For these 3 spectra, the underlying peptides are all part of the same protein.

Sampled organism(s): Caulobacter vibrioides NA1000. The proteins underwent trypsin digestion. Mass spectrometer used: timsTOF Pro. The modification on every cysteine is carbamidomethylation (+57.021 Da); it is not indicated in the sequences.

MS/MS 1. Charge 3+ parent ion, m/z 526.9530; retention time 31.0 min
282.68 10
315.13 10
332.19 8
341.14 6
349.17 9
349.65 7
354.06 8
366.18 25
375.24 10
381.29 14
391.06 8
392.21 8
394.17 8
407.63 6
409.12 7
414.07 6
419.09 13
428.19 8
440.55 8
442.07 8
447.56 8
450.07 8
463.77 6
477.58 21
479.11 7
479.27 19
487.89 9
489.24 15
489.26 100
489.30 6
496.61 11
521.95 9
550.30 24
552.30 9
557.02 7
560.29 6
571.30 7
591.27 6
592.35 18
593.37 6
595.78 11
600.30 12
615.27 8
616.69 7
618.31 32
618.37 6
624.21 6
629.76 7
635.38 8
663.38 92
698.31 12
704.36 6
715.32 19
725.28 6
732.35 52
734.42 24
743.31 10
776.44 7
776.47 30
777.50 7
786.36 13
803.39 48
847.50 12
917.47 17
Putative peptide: IHDLIALANEPSSAK
Confidence: confident, 99%
Competing matches: none close
Labelled peaks: 392.21 -> y4+ | 489.26 -> y5+ | 618.31 -> y6+ | 732.35 -> y7+ | 803.39 -> y8+ | 366.18 -> b3+ | 479.27 -> b4+ | 592.35 -> b5+ | 663.38 -> b6+ | 332.19 -> b6++ | 776.47 -> b7+ | 847.50 -> b8+ | 600.30 -> y6-H2O+ | 715.32 -> y7-NH3+ | 786.36 -> y8-NH3+ | 315.13 -> internal ANE

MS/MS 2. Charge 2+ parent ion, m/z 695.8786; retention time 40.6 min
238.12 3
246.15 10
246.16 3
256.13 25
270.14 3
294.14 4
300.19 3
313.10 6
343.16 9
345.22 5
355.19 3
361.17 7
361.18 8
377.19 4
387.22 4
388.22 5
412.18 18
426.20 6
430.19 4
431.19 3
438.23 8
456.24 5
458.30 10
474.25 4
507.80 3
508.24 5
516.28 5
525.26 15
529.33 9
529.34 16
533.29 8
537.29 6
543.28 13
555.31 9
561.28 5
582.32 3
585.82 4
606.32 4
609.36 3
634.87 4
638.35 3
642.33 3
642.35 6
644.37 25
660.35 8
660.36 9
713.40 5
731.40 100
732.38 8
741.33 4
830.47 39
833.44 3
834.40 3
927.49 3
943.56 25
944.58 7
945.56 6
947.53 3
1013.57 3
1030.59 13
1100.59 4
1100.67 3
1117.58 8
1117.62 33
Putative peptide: SSVSSLVSDAIVAR
Confidence: confident, 99%
Competing matches: none close
Labelled peaks: 246.16 -> y2+ | 345.22 -> y3+ | 458.30 -> y4+ | 529.34 -> y5+ | 644.37 -> y6+ | 731.40 -> y7+ | 830.47 -> y8+ | 943.56 -> y9+ | 1030.59 -> y10+ | 1117.62 -> y11+ | 361.17 -> b4+ | 561.28 -> b6+ | 660.36 -> b7+ | 713.40 -> y7-H2O+ | 1013.57 -> y10-NH3+ | 1100.59 -> y11-NH3+ | 256.13 -> b3-H2O+ | 343.16 -> b4-H2O+ | 430.19 -> b5-H2O+ | 543.28 -> b6-H2O+ | 642.35 -> b7-H2O+ | 246.15 -> a3+ | 533.29 -> a6+ | 300.19 -> internal SLV

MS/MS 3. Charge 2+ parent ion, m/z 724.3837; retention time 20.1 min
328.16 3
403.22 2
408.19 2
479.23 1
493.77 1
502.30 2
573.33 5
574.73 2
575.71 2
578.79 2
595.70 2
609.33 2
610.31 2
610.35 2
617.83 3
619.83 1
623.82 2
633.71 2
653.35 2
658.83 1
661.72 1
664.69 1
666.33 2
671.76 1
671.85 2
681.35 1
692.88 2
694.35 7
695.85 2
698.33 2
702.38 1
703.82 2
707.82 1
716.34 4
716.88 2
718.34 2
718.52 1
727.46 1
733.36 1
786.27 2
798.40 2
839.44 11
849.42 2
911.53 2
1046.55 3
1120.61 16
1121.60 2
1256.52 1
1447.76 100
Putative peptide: AAANPALHEAVIDR
Confidence: confident, 99%
Competing matches: none close
Labelled peaks: 502.30 -> y4+ | 573.33 -> y5+ | 702.38 -> y6+ | 839.44 -> y7+ | 1120.61 -> y10+ | 617.83 -> y11++ | 653.35 -> y12++ | 328.16 -> b4+ | 609.33 -> b7+ | 408.19 -> b5-NH3+ | 479.23 -> b6-NH3+ | 1447.76 -> parent+

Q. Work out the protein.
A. DUF2336 domain-containing protein (CCNA_02720, A0A0H3CBC6).

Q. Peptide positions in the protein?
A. IHDLIALANEPSSAK (5-19), SSVSSLVSDAIVAR (124-137), AAANPALHEAVIDR (166-179).

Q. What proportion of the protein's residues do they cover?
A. 43 of 362 amino acid residues (12%).